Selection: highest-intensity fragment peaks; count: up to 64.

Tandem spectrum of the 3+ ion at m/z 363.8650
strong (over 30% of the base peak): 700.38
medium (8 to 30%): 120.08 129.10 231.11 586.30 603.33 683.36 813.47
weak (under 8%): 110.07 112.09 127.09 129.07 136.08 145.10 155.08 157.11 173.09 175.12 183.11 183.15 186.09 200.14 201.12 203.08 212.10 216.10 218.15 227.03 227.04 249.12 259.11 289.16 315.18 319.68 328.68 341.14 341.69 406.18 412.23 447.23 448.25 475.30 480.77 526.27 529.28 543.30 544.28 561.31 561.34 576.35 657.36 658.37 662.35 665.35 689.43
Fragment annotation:
- immonium R-NH3, 112.09
- immonium F, 120.08
- internal PG-CO, 127.09
- internal PG, 155.08
- y1-H2O, 157.11
- y1, 175.12
- a2, 249.12
- b2-H2O, 259.11
- y2, 289.16
- internal GTR, 315.18
- y6-H2O++, 341.69
- internal PGTR, 412.23
- y8++, 480.77
- internal PGTRN, 526.27
- y4-NH3, 529.28
- y5-NH3, 586.30
- y5, 603.33
- y6-NH3, 683.36
- y6, 700.38
- y7, 813.47
Interpretation: EFLPGTRNR
Est. probability: 99%
Mods: none; Elemental formula: C47H76N16O14; Calculated monoisotopic mass: 1088.5727 Da; Mass error: +0.4 ppm; Bond coverage: 6 of 8; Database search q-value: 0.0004; Taxon: Homo sapiens; Neutral mass: 1088.573 Da; Order not fixed by the main ion series: G5-R7

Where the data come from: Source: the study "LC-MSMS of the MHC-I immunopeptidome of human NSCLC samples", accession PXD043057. The sample material stems from Homo sapiens. Take into account that no protease digestion was applied to these peptides. Instrument for these spectra: orbitrap.